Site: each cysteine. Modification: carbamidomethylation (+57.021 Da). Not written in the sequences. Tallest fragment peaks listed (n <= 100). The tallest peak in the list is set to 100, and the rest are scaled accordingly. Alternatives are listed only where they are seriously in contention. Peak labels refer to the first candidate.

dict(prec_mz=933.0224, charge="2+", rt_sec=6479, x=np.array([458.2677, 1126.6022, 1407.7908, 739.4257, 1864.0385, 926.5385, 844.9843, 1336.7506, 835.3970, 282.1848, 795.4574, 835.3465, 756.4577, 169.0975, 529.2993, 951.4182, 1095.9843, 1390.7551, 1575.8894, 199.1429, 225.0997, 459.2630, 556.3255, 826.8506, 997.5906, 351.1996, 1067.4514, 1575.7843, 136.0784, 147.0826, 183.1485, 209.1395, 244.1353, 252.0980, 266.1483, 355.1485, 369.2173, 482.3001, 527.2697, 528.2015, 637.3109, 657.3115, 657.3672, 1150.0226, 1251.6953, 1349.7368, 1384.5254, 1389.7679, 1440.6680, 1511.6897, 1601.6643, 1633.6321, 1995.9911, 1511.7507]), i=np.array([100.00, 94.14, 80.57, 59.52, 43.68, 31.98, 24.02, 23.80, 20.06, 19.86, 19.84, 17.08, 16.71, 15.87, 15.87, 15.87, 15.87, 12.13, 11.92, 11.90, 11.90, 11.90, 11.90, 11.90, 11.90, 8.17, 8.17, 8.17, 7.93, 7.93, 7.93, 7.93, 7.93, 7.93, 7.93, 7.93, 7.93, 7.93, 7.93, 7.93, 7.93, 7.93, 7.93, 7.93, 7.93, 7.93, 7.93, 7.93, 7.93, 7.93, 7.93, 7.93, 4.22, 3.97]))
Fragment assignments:
- y5, 458.2677
- y6 +A, 529.2993
- y8 +PL, 739.4257
- b2 +VV, 199.1429
- b10, 926.5385
- b12 +AE, 1126.6022
- b14 +PL, 1336.7506
- b15 +A, 1407.7908
- b17 +PA, 1575.8894
- b15-H2O, 1389.7679
- b15-NH3, 1390.7551
- internal-AP, 169.0975
- internal-PALS, 369.2173
Best candidate: VVVLNSGSGIAEPLAPALSA
Assignment confidence: very likely, 90%
Lower-ranked matches: nothing close
Elemental formula: C83H141N21O27
Error: -0.2 ppm
Intensity explained: 51%
Bonds covered: 6 of 19
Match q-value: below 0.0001
Neutral mass: 1864.030 Da
Order taken from the database: V3-I10, A11-E12, P13-L14, P16-A17, L18-A20

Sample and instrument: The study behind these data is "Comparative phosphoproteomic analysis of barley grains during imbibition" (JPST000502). Recorded for this sample: organism: Hordeum vulgare; strain: Golden Promise; material: embryo; extract: phosphopeptide enrichment (HAMMOC, titania). Enzyme used for proteolysis: trypsin. What were the spectra measured on? TripleTOF 5600.